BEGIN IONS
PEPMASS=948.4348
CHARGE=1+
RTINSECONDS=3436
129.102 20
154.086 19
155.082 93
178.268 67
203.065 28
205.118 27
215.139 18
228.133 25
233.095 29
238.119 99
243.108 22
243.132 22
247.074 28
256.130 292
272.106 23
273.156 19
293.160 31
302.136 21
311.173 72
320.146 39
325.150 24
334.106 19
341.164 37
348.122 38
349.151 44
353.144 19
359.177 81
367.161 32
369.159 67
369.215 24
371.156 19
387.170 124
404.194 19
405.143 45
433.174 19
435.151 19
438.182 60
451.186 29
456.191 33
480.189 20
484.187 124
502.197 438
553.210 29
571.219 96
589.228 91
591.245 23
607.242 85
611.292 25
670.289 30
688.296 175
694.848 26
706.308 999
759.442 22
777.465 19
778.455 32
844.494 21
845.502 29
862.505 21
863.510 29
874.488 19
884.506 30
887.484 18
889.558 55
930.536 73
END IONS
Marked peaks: 706.308 y_7, 502.197 int. PGTMD, 256.130 int. PGT, 688.296 y_7-H2O, 387.170 int. PGTM, 238.119 int. PGT-H2O, 589.228 int. PGTMDS, 405.143 int. GTMD, 320.146 y_3, 348.122 int. TMD, 451.186 y_4, 205.118 y_2, 611.292 b_6-H2O, 591.245 y_6-H2O, 243.132 b_2, 302.136 y_3-H2O, 334.106 int. MDS, 433.174 y_4-H2O, 435.151 int. TMDS, 215.139 a_2
Top candidate: LEPGTMDSV
Chance of being right: 99%
Molecular formula: C39H65N9O16S; Calculated mass: 947.4270 Da; Mass error: +0.6 ppm; Explained intensity: 60%; Bond coverage: 4 of 8; Measured neutral mass: 947.428 Da; Order not fixed by the main ion series: L1-E2, P3-T5, S8-V9

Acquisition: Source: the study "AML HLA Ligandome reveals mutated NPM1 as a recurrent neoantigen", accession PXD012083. Taxonomy: Homo sapiens. Sample details: clinical group: acute myeloid leukemia; extract: HLA-bound peptides (immunoprecipitation). Which protease was used? None; the peptides were measured undigested. Fragmented by HCD.